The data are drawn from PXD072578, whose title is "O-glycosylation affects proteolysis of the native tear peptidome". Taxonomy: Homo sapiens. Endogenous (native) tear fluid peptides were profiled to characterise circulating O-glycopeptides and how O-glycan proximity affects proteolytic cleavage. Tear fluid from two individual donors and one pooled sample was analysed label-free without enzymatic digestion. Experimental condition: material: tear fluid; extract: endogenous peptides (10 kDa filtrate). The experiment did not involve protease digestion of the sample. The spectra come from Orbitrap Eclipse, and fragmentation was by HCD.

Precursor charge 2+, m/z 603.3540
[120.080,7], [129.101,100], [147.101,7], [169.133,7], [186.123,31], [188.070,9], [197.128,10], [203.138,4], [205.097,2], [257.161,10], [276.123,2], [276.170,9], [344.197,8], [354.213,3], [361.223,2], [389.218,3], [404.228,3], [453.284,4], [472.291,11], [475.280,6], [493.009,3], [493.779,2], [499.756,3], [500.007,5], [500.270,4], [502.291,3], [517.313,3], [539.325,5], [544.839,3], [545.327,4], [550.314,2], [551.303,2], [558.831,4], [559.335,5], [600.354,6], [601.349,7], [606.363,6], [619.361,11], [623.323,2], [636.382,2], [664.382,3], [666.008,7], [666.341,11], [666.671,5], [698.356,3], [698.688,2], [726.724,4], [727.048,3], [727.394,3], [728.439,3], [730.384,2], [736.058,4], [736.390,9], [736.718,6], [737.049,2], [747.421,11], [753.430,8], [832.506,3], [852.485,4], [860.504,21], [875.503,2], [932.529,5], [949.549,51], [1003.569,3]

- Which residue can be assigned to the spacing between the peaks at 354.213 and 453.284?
  Taking the difference yields 99.071, in agreement with valine (V), residue mass 99.068.

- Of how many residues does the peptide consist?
  Its length is 11 residues.

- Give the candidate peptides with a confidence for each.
  * AGKPVFKFQLA, probability 0.99

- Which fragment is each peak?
  120.080 imm F | 203.138 y2 | 257.161 b3 | 344.197 int. PVF | 354.213 b4 | 389.218 int. FQL | 404.228 int. KFQ | 453.284 b5 | 472.291 int. KPVF | 475.280 y8^2 | 493.779 b9-NH3^2 | 502.291 b9^2 | 517.313 int. KFQL | 539.325 y9^2 | 550.314 b10-NH3^2 | 558.831 b10^2 | 559.335 y10-NH3^2 | 600.354 b6 | 606.363 y5 | 619.361 int. PVFKF | 728.439 b7 | 736.390 y6-NH3 | 747.421 int. PVFKFQ | 753.430 y6 | 852.485 y7 | 875.503 b8 | 932.529 y8-NH3 | 949.549 y8 | 1003.569 b9

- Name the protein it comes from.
  Secretoglobin family 1D member 1 (SCGB1D1, O95968), residues 37 to 47.

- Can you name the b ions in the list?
  b3, b4, b5, b6, b7, b8, b9 and b10.